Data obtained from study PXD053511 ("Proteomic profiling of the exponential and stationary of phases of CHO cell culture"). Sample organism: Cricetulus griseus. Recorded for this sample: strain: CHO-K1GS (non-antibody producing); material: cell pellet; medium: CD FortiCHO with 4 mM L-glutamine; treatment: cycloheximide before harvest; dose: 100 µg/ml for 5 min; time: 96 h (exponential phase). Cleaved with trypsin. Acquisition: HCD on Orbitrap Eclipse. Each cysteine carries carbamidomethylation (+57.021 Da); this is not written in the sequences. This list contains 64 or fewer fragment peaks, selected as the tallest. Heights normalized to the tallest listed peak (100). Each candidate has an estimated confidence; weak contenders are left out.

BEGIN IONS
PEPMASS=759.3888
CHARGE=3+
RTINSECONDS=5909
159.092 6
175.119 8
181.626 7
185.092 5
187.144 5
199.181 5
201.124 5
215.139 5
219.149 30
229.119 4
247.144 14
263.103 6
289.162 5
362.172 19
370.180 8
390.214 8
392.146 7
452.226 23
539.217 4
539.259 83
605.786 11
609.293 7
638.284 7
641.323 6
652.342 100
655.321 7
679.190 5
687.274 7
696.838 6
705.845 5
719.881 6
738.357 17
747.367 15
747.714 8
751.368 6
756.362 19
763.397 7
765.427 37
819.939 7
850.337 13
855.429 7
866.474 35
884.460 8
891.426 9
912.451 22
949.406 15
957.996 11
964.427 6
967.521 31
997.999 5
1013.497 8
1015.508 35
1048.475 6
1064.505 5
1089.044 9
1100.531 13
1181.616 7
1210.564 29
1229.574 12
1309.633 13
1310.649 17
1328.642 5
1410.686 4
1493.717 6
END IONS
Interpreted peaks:
mz,ion
175.12,y1
289.16,y2
452.23,y3
539.26,y4
652.34,y5
765.43,y6
866.47,y7
967.52,y8
1181.62,y10
1310.65,y11
719.88,y12(2+)
763.40,y13(2+)
819.94,y14(2+)
884.46,y15(2+)
958.00,y16(2+)
1015.51,y17(2+)
1089.04,y18(2+)
247.14,b2
362.17,b3
638.28,b5
751.37,b6
1210.56,b10
605.79,b10(2+)
1309.63,b11
655.32,b11(2+)
1410.69,b12
705.85,b12(2+)
756.36,b13(2+)
696.84,b12-H2O(2+)
1493.72,b13-H2O
747.37,b13-H2O(2+)
219.15,a2
187.14,int TL-CO
201.12,int LS
215.14,int TL
263.10,int FD
392.15,int DFE
539.22,int FDFE
Best candidate: VFDFELSKEDVTTLLSYNR - 99%
Monoisotopic mass: 2275.1372 Da
Precursor error: +3.2 ppm
Intensity explained: 75%
Cleavages seen: 18 of 18
Organism: Cricetulus griseus
Stretches of unproven order: none